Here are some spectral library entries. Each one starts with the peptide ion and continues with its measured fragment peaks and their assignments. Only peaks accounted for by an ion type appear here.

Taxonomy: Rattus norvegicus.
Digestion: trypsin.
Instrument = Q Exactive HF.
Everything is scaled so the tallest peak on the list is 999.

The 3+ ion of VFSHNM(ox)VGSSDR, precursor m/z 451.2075
* (110.071,591) "imm. H"
* (120.081,683) "imm. F"
* (158.092,103) "y1-NH3"
* (175.119,999) "y1"
* (219.148,338) "a2"
* (247.143,85) "b2"
* (464.212,131) "y4"
* (477.723,80) "y9-CH4SO++"
* (509.724,175) "y9++"
* (521.231,599) "y5"
* (553.244,113) "y10++"
* (585.277,84) "b5"
* (618.269,81) "y11-NH3++"
* (620.302,170) "y6"
* (703.341,183) "y7-CH4SO"
* (817.382,296) "y8-CH4SO"
* (881.390,147) "y8"
How sure: very strong

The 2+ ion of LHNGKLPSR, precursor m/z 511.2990
* (84.081,319) "imm. K-NH3"
* (86.097,298) "imm. L/I"
* (110.072,443) "imm. H"
* (112.088,49) "imm. R-NH3"
* (175.120,161) "y1"
* (223.155,260) "a2"
* (251.150,999) "b2"
* (252.108,102) "int(HN)"
* (342.177,57) "y3-NH3"
* (347.183,41) "b3-H2O"
* (359.203,139) "y3"
* (365.192,96) "b3"
* (386.225,86) "y7++"
* (413.249,43) "int(NGKL)"
* (445.750,43) "y8-H2O++"
* (446.244,200) "y8-NH3++"
* (454.756,477) "y8++"
* (472.288,98) "y4"
* (600.382,53) "y5"
* (657.403,318) "y6"
* (754.420,103) "y7-NH3"
* (771.446,839) "y7"
How sure: very strong

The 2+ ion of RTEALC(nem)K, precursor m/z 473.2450
* (84.081,561) "imm. K-NH3"
* (86.097,505) "imm. L/I"
* (101.107,71) "imm. K"
* (112.087,44) "imm. R-NH3"
* (129.102,836) "y1-H2O"
* (130.086,513) "y1-NH3"
* (147.113,702) "y1"
* (357.158,127) "y2-H2O"
* (358.144,26) "y2-NH3"
* (375.168,567) "y2"
* (387.197,198) "b3"
* (440.225,26) "b4-H2O"
* (441.206,65) "b4-NH3"
* (458.235,759) "b4"
* (464.243,36) "parent-H2O++"
* (464.728,86) "parent-NH3++"
* (488.248,35) "y3"
* (543.324,712) "a5"
* (554.287,63) "b5-NH3"
* (559.284,37) "y4"
* (571.318,999) "b5"
* (771.380,229) "a6"
* (789.379,30) "y6"
* (799.375,194) "b6"
How sure: very strong

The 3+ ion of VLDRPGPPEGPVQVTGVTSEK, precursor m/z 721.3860
* (155.081,222) "int(PG)"
* (169.133,301) "int(PV-CO)"
* (185.165,446) "a2"
* (197.128,127) "int(PV)"
* (200.138,83) "int(VQ-CO)"
* (213.159,157) "b2"
* (228.133,210) "int(VQ)"
* (254.150,173) "int(GPV)"
* (258.143,130) "y2-H2O"
* (276.155,97) "y2"
* (325.187,164) "int(PVQ)"
* (363.186,223) "y3"
* (368.209,119) "b7++"
* (464.234,419) "y4"
* (465.748,146) "y9-H2O++"
* (481.259,82) "b9++"
* (484.286,375) "b4"
* (509.769,176) "b10++"
* (558.296,192) "b11++"
* (563.299,75) "y5"
* (564.307,224) "b5-NH3"
* (572.810,77) "y11++"
* (607.826,113) "b12++"
* (620.323,502) "y6"
* (638.363,298) "b6"
* (663.336,113) "b13-NH3++"
* (703.359,117) "y7-H2O"
* (815.431,88) "b8-NH3"
* (820.440,745) "y8"
* (930.476,113) "y9-H2O"
* (931.470,362) "y9-NH3"
* (933.514,231) "a9"
* (948.499,599) "y9"
* (961.509,547) "b9"
* (966.979,96) "y19-NH3++"
* (975.505,274) "y19++"
* (1018.530,999) "b10"
* (1032.032,96) "y20++"
* (1032.542,153) "y20++ M+1"
* (1047.560,180) "y10"
* (1144.618,127) "y11"
* (1186.656,161) "a12"
* (1201.642,144) "y12"
* (1214.648,236) "b12"
* (1330.672,83) "y13"
* (1342.715,138) "b13"
How sure: very strong